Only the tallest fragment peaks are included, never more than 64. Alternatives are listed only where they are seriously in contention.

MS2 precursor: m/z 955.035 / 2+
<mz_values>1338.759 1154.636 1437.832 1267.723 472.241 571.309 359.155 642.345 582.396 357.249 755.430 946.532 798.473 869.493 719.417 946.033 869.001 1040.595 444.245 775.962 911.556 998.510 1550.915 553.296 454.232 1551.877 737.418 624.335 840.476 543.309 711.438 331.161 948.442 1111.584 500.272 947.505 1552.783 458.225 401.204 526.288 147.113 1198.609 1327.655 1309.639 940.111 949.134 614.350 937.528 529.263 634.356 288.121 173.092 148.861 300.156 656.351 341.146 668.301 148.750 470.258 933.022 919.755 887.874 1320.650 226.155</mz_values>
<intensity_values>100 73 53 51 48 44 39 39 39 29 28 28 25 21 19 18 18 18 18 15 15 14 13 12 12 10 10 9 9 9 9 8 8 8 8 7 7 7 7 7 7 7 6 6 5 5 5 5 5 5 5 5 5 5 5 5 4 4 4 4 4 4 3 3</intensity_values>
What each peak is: 147.113 (y1) | 357.249 (y3) | 582.396 (y5) | 711.438 (y6) | 798.473 (y7) | 911.556 (y8) | 1040.595 (y9) | 1154.636 (y10) | 1267.723 (y11) | 634.356 (y11++) | 1338.759 (y12) | 1437.832 (y13) | 719.417 (y13++) | 1550.915 (y14) | 775.962 (y14++) | 840.476 (y15++) | 869.001 (y16++) | 173.092 (b2) | 359.155 (b4) | 472.241 (b5) | 571.309 (b6) | 642.345 (b7) | 755.430 (b8) | 998.510 (b10) | 1111.584 (b11) | 1327.655 (b13) | 341.146 (b4-H2O) | 454.232 (b5-H2O) | 553.296 (b6-H2O) | 624.335 (b7-H2O) | 737.418 (b8-H2O) | 331.161 (a4) | 444.245 (a5) | 543.309 (a6) | 614.350 (a7) | 946.033 (prec-H2O++) | 946.532 (prec-NH3++) | 226.155 (PK internal) | 288.121 (TGE internal) | 300.156 (GEI internal) | 401.204 (TGEI internal) | 470.258 (INEI internal)
Sequence: ATGEIVAINEISEPKPLK
Match probability: 0.99
Modifications: none
Molecular formula: C85H145N21O28
Bonds covered: 14 of 17
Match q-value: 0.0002
Protein: Large ribosomal subunit protein eL20A (rpl2001, P0CT68)
Residues: 53-70
Residues whose order the peaks leave open: A1-T2, P14-K15, P16-L17

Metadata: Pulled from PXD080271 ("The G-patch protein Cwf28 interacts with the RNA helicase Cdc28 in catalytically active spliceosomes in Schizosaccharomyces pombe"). The sample was obtained from Schizosaccharomyces pombe. Digestion of the proteins employed trypsin. Acquired on LTQ Orbitrap Elite with HCD.